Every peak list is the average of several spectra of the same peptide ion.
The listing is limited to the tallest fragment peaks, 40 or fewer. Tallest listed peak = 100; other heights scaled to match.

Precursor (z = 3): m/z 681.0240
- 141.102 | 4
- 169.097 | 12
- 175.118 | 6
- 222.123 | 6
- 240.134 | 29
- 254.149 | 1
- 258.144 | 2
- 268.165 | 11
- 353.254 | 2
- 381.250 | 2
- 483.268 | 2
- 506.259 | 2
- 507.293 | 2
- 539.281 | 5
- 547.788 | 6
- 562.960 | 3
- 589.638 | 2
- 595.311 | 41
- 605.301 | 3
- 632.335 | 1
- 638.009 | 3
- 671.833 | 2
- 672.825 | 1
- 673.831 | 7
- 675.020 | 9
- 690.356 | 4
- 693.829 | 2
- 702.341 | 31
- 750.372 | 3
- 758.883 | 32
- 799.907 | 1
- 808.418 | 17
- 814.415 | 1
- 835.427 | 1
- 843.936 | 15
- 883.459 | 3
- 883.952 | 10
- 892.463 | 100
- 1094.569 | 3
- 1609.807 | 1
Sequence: EKPAVLGHDEAAYSKNRR
Chance of being right: 0.99
Modified residues: none
Formula: C87H141N29O28
Calculated mass: 2040.0501 Da
Intensity explained: 92%
Bonds covered: 11 of 17
Residues the ladder does not order: A11-R17
Assigned peaks:
- y1+, 175.118
- y8++, 483.268
- y9+, 1094.569
- y9++, 547.788
- y10++, 605.301
- y11++, 673.831
- y12++, 702.341
- y13++, 758.883
- y14++, 808.418
- y15++, 843.936
- y15+++, 562.960
- y16++, 892.463
- y16+++, 595.311
- y17+++, 638.009
- b2+, 258.144
- y12-NH3++, 693.829
- y13-NH3++, 750.372
- y14-NH3++, 799.907
- y15-NH3++, 835.427
- y16-H2O++, 883.459
- y16-NH3++, 883.952
- b2-H2O+, 240.134
- b3-H2O++, 169.097
- b5-H2O+, 507.293
- b5-H2O++, 254.149
- p-H2O+++, 675.020
- int(PAV), 268.165
- int(PAVL), 381.250

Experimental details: Species: Escherichia coli. The fragments were produced by HCD.